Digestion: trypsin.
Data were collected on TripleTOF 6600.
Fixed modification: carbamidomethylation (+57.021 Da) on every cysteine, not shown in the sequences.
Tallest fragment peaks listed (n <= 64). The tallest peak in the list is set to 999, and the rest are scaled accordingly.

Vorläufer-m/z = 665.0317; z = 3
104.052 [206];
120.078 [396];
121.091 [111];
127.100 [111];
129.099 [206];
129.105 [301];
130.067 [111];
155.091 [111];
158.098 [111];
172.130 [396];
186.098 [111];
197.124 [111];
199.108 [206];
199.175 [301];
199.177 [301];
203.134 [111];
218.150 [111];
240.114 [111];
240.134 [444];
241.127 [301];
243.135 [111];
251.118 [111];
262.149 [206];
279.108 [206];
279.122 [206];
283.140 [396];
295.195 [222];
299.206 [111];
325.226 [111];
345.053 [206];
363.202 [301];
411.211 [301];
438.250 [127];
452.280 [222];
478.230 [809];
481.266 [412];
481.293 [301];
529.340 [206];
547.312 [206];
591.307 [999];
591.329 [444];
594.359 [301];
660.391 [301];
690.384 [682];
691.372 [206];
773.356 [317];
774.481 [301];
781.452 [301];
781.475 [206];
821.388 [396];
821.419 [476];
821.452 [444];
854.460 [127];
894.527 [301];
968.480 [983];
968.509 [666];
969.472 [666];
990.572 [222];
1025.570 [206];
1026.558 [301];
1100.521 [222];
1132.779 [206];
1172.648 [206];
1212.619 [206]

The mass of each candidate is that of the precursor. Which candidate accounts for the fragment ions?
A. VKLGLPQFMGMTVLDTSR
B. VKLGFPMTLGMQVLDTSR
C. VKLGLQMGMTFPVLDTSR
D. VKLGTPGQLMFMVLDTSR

D fits best. Compare the matched b and y ions: 5 for A, 5 for B, 5 for C and 13 for D.

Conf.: highly likely
Identified fragments: 104.052 = immonium M, 120.078 = immonium F, 158.098 = y1-NH3, 262.149 = y2, 283.140 = int. PGQ, 299.206 = int. KLG, 363.202 = y3, 411.211 = y7 2+, 478.230 = y4, 591.307 = y5, 690.384 = y6, 781.452 = b8, 821.419 = y7, 894.527 = b9, 968.480 = y8, 969.472 = y8 iso1, 1025.570 = b10, 1172.648 = b11, 1212.619 = y10